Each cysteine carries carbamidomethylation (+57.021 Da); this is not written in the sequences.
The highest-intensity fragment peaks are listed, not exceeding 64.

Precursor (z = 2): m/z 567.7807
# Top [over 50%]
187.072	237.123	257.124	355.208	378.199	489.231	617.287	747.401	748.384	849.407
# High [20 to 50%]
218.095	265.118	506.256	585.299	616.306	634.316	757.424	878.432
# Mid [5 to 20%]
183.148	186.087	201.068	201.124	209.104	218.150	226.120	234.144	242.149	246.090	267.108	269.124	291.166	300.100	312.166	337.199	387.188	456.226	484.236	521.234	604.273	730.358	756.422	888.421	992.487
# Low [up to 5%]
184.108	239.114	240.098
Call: AANMLQQSGSK
Estimated confidence: near certain, 99%
Chemical formula: C45H79N15O17S
Mass error: -2.7 ppm
Backbone bonds with an ion: 8 of 10
Source protein: ATP-dependent DNA helicase Q1 (RECQL, P46063)
Location: 627-637
Protein's organism: Homo sapiens
Order taken from the database: S10-K11
Annotated peaks:
* 186.087 = int AN
* 218.095 = int NM-CO
* 234.144 = y2
* 239.114 = b3-H2O
* 240.098 = b3-NH3
* 242.149 = int LQ
* 246.090 = int NM
* 257.124 = b3
* 291.166 = y3
* 378.199 = y4
* 489.231 = y5-NH3
* 506.256 = y5
* 616.306 = y6-H2O
* 617.287 = y6-NH3
* 634.316 = y6
* 747.401 = y7
* 878.432 = y8
* 992.487 = y9

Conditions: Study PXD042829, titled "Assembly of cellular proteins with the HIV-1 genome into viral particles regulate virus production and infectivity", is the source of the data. The biological material was derived from Homo sapiens. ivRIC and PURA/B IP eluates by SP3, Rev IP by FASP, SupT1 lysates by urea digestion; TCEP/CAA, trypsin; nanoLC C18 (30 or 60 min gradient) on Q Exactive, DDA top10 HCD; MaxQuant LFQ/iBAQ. Experimental condition: strain: SupT1; material: whole-cell lysate; dataset: whole-cell proteome. The digestion used trypsin. MS instrument: Q Exactive. Fragments with a clear isotope pattern were recalculated as singly charged ions.